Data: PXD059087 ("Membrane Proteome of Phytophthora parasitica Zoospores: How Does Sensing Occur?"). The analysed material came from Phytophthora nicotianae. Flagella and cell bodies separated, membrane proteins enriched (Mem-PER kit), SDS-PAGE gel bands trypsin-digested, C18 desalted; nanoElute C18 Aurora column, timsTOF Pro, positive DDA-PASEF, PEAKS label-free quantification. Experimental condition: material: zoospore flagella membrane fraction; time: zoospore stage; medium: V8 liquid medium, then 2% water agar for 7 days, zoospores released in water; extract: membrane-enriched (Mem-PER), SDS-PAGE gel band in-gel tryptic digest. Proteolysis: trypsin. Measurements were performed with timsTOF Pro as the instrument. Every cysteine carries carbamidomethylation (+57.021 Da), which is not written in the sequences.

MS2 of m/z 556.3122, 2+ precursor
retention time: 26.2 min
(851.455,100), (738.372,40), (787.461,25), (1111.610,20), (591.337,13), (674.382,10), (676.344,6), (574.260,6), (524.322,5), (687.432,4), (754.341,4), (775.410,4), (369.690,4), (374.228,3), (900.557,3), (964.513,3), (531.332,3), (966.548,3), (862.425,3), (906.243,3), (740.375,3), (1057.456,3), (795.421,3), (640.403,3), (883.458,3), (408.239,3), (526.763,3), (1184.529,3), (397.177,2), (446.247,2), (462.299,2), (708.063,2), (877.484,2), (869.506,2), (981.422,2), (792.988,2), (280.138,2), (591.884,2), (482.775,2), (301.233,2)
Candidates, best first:
  FIIM[Oxidation]ETTLK	99%
Molecular formula: C51H86N10O15S
Monoisotopic mass: 1110.5995 Da
Precursor error: +9.3 ppm
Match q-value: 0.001
Measured neutral mass: 1110.610 Da
Order not fixed by the main ion series: T6-K9
Ion assignments: 851.455 y(7) | 738.372 y(6) | 787.461 y(7)-CH4SO | 1111.610 p | 591.337 y(5) | 369.690 y(6)²⁺ | 462.299 y(4) | 482.775 y(8)²⁺